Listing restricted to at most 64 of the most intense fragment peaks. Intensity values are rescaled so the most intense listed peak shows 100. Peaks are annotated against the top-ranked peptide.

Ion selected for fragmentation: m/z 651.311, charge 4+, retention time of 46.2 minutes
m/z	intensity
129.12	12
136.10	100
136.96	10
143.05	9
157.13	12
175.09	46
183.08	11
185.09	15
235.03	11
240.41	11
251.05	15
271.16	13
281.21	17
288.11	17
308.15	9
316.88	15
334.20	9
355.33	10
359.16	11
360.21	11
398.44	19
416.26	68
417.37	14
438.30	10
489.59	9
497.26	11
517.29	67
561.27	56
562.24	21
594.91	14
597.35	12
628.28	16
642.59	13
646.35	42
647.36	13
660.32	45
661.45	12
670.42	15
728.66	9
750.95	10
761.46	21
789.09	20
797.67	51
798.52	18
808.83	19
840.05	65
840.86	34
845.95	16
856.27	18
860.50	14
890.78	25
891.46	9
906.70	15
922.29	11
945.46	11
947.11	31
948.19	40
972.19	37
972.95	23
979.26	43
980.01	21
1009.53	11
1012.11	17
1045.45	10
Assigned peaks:
y_1 +R	175.09
y_2 +L	288.11
y_3 +A	359.16
y_4 +G	416.26
y_5 +T	517.29
y_6 +E	646.35
y_7 +D	761.46
y_14++	797.67
y_16++ +AD	890.78
y_17++ +Y	972.19
b_4	561.27
b_4++	281.21
b_5 +V	660.32
b_8 +YAD	1009.53
b_14++	840.05
b_16++ +YD	979.26
y_1-H2O	157.13
y_2-NH3	271.16
Imm-Y	136.10
y_4 M+1	417.37
b_4 M+1	562.24
y_6 M+1	647.36
b_5 M+1	661.45
Leading candidate: M[Oxidation]RQEVYADSRPLTDYDETGALR [99%]
Mods: oxidation on M1
Formula: C109H172N32O40S
Theoretical neutral mass: 2601.2129 Da
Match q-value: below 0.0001
Protein match: Integral membrane protein (MSMEI_6600, I7GG50)
Protein's organism: Mycolicibacterium smegmatis
Precursor neutral mass: 2601.215 Da
Order taken from the database: M1-E4, A7-D8, S9-D14

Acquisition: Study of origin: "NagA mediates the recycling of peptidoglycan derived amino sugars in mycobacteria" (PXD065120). The biological source of the sample is Mycolicibacterium smegmatis. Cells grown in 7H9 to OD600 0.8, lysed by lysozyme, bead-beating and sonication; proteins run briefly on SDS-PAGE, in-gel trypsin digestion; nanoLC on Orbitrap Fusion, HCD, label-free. Protease for the digest: trypsin. Note that the instrument was Orbitrap Fusion. MS2 resolution: low (0.5 m/z tolerance).